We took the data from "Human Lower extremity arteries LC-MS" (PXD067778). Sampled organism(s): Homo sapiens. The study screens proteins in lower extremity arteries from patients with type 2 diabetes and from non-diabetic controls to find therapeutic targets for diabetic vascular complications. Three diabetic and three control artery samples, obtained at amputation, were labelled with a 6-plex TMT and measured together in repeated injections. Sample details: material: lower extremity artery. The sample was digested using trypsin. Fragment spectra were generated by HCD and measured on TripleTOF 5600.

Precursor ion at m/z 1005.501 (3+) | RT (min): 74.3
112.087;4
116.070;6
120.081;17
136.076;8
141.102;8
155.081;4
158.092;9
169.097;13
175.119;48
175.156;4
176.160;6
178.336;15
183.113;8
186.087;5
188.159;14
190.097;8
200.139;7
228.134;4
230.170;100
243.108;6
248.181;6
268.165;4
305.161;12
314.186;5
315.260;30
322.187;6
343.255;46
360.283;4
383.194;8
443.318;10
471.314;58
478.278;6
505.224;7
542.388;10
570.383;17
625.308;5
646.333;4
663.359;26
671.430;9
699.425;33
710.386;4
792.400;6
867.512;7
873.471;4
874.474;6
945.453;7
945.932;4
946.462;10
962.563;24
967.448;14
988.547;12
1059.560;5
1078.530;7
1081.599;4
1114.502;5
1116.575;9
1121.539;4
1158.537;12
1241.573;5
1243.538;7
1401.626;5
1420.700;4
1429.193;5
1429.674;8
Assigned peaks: -
Rank 1: no confident match